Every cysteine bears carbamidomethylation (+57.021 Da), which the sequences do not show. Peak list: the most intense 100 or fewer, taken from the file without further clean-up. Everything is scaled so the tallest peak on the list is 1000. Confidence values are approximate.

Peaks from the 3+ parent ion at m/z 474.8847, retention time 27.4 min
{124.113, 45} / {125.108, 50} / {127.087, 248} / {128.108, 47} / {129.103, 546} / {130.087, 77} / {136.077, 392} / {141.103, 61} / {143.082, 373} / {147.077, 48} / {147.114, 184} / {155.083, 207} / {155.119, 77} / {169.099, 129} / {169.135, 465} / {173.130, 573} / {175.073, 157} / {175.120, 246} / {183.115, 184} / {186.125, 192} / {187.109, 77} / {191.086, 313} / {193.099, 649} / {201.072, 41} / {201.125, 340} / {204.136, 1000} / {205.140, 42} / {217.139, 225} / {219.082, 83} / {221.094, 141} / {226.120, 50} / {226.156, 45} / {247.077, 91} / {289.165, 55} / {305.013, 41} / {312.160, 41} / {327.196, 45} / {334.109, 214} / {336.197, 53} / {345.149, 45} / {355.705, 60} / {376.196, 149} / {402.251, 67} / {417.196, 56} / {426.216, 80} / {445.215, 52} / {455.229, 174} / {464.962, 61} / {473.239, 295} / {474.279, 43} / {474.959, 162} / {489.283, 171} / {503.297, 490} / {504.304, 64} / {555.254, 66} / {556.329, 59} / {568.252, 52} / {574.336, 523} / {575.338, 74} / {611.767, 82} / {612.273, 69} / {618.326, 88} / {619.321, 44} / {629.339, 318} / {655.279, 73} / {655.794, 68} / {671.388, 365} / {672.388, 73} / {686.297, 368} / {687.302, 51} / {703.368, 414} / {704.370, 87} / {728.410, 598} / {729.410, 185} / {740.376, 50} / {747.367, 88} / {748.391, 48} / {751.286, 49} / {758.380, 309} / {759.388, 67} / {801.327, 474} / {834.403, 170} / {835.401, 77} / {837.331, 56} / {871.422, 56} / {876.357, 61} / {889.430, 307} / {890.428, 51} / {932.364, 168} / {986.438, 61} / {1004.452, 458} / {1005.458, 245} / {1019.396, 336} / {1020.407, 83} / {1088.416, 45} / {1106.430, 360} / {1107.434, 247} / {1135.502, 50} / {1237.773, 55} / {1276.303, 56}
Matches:
1) ISSMDMERPGDGK: 99%
Mods: none | Monoisotopic mass: 1421.6279 Da | Precursor error: +3.1 ppm | Share of listed intensity explained: 36% | From protein: Frizzled-10 (FZD10, Q9ULW2) | Organism: Homo sapiens | Measured neutral mass: 1421.632 Da | Residues whose order the peaks leave open: P9-D11
Peaks accounted for: 129.103 = y1-H2O | 130.087 = y1-NH3 | 147.114 = y1 | 173.130 = a2 | 183.115 = b2-H2O | 186.125 = y2-H2O | 187.109 = y2-NH3 | 201.125 = b2 | 204.136 = y2 | 205.140 = y2+i | 334.109 = internal-SMD | 417.196 = internal-MER | 445.215 = y8(2+) | 455.229 = y5-H2O | 473.239 = y5 | 568.252 = y10(2+) | 611.767 = y11(2+) | 612.273 = y11(2+)+i | 629.339 = y6 | 655.279 = y12(2+) | 740.376 = y7-H2O | 758.380 = y7 | 759.388 = y7+i | 871.422 = y8-H2O | 889.430 = y8 | 890.428 = y8+i | 986.438 = y9-H2O | 1004.452 = y9 | 1005.458 = y9+i | 1135.502 = y10

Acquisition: Sample origin: Homo sapiens. Fragmentation mode: HCD.